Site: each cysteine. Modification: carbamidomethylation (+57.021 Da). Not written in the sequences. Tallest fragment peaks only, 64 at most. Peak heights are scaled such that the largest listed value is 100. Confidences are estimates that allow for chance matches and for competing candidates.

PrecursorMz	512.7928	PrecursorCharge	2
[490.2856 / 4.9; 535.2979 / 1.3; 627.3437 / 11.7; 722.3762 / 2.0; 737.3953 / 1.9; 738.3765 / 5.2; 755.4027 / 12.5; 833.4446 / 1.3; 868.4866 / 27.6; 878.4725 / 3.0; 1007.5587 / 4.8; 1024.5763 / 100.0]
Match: GVIQHK(+86.04)EK
Probability correct: 0.90
Modified residues: hydroxyisobutyrylation on K6; Elemental formula: C45H77N13O14; Theoretical neutral mass: 1023.5713 Da; Precursor error: -0.2 ppm; Explained intensity: 95%; Backbone bonds with an ion: 5 of 7; Source protein: Ubiquitin-fold modifier-conjugating enzyme 1 (Ufc1, Q9CR09); Protein's organism: Mus musculus
Peak annotations: 490.2856 y3+, 535.2979 b5+, 627.3437 y4+, 737.3953 y5-H2O+, 738.3765 y5-NH3+, 755.4027 y5+, 868.4866 y6+, 878.4725 b7+, 1024.5763 parent+

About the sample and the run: Sample source (organism): Mus musculus. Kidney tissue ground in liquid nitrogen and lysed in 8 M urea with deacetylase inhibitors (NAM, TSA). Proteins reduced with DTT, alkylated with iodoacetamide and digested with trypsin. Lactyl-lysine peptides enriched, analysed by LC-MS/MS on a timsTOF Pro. Digestion enzyme: trypsin. Acquired on timsTOF Pro. Multiply charged fragments may be listed at their singly charged m/z, since the data were charge-deconvoluted.